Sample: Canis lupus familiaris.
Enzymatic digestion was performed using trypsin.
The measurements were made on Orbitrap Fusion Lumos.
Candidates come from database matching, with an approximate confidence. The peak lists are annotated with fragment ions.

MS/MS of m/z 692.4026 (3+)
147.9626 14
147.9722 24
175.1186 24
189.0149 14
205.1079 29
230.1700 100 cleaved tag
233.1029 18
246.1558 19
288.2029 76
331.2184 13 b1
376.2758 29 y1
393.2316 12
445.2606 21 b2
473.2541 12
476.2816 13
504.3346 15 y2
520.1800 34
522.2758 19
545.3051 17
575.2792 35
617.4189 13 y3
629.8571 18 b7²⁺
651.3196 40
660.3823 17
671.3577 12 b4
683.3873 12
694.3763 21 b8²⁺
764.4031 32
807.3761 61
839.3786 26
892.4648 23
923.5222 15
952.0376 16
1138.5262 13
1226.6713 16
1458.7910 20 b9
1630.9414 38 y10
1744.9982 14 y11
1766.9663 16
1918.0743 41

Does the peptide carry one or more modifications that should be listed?
Yes, the peptide bears a TMT 6/10/11-plex tag on the N-terminus, a TMT 6/10/11-plex tag on K5 and a TMT 6/10/11-plex tag on K12.

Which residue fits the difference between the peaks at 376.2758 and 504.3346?
With a residue mass of 128.0586, glutamine (Q) matches the gap of 128.0588.

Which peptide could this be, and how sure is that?
[TMT6plex]-TNPEK[TMT6plex]TEEALQK[TMT6plex]
Probability correct: 99%

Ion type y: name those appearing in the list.
y1, y2, y3, y10 and y11.